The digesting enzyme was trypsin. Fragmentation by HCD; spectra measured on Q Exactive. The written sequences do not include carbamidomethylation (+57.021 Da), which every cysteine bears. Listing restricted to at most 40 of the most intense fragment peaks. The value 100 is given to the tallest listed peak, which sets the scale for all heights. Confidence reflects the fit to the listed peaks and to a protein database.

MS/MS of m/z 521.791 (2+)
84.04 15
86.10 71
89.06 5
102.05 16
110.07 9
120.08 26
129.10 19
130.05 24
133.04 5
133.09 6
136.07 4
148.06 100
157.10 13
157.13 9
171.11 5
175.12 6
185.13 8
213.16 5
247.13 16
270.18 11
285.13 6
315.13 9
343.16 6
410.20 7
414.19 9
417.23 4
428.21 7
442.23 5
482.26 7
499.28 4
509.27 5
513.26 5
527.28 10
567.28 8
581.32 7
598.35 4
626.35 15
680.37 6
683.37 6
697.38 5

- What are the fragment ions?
  Imm-E-H2O = 84.04 | Imm-L/I = 86.10 | Imm-E = 102.05 | internal GV-CO = 129.10 | y1-H2O = 130.05 | y1 = 148.06 | internal GV = 157.10 | a2 = 157.13 | internal LG = 171.11 | b2 = 185.13 | internal VL = 213.16 | y2 = 247.13 | internal VLG = 270.18 | internal AGAD = 315.13 | internal GADV = 343.16 | b5-H2O = 410.20 | y4 = 417.23 | b5 = 428.21 | a6 = 499.28 | b6-H2O = 509.27 | b6 = 527.28 | a7 = 598.35 | b7 = 626.35

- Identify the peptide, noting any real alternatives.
  LAGADVVLGVE
Confidence in the match: 0.99